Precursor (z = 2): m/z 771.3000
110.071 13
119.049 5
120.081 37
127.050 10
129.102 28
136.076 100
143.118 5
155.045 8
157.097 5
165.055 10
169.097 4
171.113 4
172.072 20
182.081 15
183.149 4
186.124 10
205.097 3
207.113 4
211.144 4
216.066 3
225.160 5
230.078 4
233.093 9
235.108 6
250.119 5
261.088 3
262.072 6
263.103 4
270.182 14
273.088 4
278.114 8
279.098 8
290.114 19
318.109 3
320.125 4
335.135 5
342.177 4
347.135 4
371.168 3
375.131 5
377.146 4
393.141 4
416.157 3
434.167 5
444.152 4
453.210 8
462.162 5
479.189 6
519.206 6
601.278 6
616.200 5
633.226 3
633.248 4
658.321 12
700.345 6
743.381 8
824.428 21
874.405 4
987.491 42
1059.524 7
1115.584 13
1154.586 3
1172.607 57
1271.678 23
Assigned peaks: Imm-Y = 136.076, Imm-F = 120.081, b2 = 172.072, y1 = 182.081, b2-NH3 = 155.045, y2-NH3 = 279.098, y2-H2O = 278.114, b5 = 479.189, internal-NDFG = 434.167, b5-NH3 = 462.162, b3 = 335.135, b4-NH3 = 375.131, internal-DFG = 320.125, internal-NDF = 377.146, internal-YND = 393.141, b3-NH3 = 318.109, b7-NH3 = 633.226
Ranked matches:
- GNYGSGNYNDFGNY	90%
Modifications: none
Theoretical neutral mass: 1540.5855 Da
Precursor error: -0.0 ppm
Explained intensity: 35%
Cleavages seen: 4 of 13
Observed mass: 1540.585 Da
Residues the ladder does not order: G1-N2, G4-S5, G6-N13

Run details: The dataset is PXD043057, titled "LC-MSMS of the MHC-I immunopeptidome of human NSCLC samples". The sample was obtained from Homo sapiens. The sample: material: lung tumor tissue; clinical group: non-small cell lung carcinoma; extract: MHC class I immunoprecipitation (W6/32), eluted peptides. The workflow contained no protease digestion step. Acquisition instrument: orbitrap.